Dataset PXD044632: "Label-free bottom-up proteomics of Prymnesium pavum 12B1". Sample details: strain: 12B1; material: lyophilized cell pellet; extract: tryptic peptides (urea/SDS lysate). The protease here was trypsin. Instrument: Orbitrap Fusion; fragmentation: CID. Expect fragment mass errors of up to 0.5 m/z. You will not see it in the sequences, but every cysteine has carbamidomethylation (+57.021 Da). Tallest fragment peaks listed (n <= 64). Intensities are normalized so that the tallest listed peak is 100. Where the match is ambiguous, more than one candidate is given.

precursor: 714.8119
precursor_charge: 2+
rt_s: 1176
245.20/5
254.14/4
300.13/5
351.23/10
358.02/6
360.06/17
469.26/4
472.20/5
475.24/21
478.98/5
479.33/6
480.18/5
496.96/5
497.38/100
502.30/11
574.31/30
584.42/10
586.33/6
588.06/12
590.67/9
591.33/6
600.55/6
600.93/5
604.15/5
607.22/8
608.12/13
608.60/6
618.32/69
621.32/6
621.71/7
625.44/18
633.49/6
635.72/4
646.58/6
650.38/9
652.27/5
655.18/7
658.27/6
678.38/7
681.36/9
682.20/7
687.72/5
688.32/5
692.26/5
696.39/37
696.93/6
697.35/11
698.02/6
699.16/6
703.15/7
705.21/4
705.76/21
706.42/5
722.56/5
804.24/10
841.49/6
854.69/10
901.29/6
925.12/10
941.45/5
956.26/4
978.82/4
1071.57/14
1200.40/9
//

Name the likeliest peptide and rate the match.
1) [Acetyl]-ADEDDESQPPRK, very strong

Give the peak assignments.
b3 at 358.02 | y4-18 at 479.33 | y4 at 497.38 | b5 at 588.06 | y10^2+ at 600.93 | y5 at 625.44 | y11^2+ at 658.27 | b6-18 at 699.16 | parent-18^2+ at 705.76 | b7 at 804.24 | y7 at 841.49 | y9 at 1071.57 | y10 at 1200.40